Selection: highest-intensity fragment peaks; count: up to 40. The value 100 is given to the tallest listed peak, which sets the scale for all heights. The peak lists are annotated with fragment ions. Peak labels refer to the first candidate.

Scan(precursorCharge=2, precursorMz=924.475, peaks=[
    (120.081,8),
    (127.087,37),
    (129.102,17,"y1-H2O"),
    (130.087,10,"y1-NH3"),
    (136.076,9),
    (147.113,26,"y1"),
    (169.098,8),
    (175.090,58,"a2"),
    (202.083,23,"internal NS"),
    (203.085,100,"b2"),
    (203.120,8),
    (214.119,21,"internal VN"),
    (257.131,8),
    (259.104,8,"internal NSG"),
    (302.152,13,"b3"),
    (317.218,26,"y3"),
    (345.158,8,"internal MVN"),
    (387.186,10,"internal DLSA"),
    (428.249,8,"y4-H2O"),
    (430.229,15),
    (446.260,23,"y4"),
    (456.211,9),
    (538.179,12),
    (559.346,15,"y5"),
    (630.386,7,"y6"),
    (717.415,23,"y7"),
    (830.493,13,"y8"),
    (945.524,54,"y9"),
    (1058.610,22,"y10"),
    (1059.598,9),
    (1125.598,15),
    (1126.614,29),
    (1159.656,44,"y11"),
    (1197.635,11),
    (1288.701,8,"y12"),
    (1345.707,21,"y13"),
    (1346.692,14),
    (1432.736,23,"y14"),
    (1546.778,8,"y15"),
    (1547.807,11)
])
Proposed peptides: {"AMVNSGETIDLSAIEGIK": "secure"}
Mods: none; Formula: C78H134N20O29S; Intensity explained: 74%; Backbone bonds with an ion: 15 of 17; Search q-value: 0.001; Protein: Pyrimidine-nucleoside phosphorylase (pdp, P39142); Protein's organism: Bacillus subtilis; Observed mass: 1846.935 Da; Specificity: one end was not made by the enzyme

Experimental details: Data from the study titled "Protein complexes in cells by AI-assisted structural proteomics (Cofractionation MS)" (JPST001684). The sample was prepared from Bacillus subtilis subsp. subtilis str. 168. Sample details: strain: 168. The protein sample was treated with trypsin for digestion. Spectra from Q Exactive.